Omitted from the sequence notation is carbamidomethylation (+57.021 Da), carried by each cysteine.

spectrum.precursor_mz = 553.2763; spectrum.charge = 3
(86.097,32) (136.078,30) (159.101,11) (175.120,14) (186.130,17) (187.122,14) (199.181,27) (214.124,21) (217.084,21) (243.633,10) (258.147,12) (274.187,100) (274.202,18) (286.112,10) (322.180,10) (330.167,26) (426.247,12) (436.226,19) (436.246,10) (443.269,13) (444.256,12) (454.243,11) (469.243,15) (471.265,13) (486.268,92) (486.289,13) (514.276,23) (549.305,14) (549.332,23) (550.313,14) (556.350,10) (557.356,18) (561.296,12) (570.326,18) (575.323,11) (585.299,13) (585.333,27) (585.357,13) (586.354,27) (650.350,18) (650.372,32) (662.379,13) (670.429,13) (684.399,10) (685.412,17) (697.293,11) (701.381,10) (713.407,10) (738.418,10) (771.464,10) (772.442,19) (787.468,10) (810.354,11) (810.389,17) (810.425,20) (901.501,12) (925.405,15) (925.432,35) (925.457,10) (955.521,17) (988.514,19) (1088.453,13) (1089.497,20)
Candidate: NVVSAVYDCTLNFR [90%]
Mods: only the fixed ones
Molecular formula: C72H112N20O23S
Monoisotopic mass: 1656.7930 Da
Mass error: +8.5 ppm
Bond coverage: 9 of 13
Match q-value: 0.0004
Source protein: 1-acyl-sn-glycerol-3-phosphate acyltransferase delta (AGPAT4, Q9NRZ5)
Residues: 220-233
Protein's organism: Homo sapiens
Precursor neutral mass: 1656.807 Da
Residues the ladder does not order: N1-V2, V3-A5, N12-F13
Matched peaks: 925.432 [y7], 86.097 [imm(L/I)], 650.372 [y5], 136.078 [imm(Y)], 214.124 [b2], 436.226 [y3], 570.326 [b6], 810.389 [y6], 175.120 [y1], 549.305 [y4], 471.265 [b5]

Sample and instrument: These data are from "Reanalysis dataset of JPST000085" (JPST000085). The sample was taken from Homo sapiens. Conditions of this sample: strain: 585A1 induced pluripotent stem cell line; material: cells. Digestion: trypsin. The data come from TripleTOF 5600.